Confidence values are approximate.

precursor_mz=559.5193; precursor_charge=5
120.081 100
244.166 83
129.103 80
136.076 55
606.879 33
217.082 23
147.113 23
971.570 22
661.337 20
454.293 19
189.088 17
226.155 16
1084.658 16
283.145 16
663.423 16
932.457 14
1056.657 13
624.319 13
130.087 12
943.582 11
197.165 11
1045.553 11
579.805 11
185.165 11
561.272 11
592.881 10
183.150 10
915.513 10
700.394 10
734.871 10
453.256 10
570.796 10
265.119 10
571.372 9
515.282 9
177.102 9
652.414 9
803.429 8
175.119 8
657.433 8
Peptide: KIFATLTRPLALFYENSKLDEVPK
Assignment confidence: 90%
Also possible: none close
Theoretical neutral mass: 2792.5477 Da; Bond coverage: 9 of 23; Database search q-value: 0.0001; Organism: Homo sapiens; Measured neutral mass: 2792.560 Da
Interpreted peaks:
120.081 100 [imm F]
244.166 83 [y2]
129.103 80 [y1-H2O]
136.076 55 [imm Y]
606.879 33 [b11++]
217.082 23 [none]
147.113 23 [y1]
971.570 22 [none]
661.337 20 [y11++]
454.293 19 [none]
189.088 17 [none]
226.155 16 [y2-H2O]
1084.658 16 [none]
283.145 16 [none]
663.423 16 [b12++]
932.457 14 [none]
1056.657 13 [none]
624.319 13 [none]
130.087 12 [y1-NH3]
943.582 11 [none]
197.165 11 [none]
1045.553 11 [none]
579.805 11 [y10++]
185.165 11 [none]
561.272 11 [none]
592.881 10 [none]
183.150 10 [none]
915.513 10 [y8]
700.394 10 [y6]
734.871 10 [y12++]
453.256 10 [none]
570.796 10 [y10-H2O++]
265.119 10 [none]
571.372 9 [none]
515.282 9 [y9++]
177.102 9 [none]
652.414 9 [none]
803.429 8 [none]
175.119 8 [none]
657.433 8 [none]

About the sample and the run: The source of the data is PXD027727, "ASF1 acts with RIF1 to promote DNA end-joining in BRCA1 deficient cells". Source organism: Homo sapiens. Sample details: strain: HEK293T; material: cells; genotype: SFB tag knock-in at endogenous RIF1 N-terminus; treatment: bait: SFB-RIF1; extract: soluble fraction, tandem affinity purification. Protease for the digest: trypsin. Fragmentation: HCD; instrument: Q Exactive HF.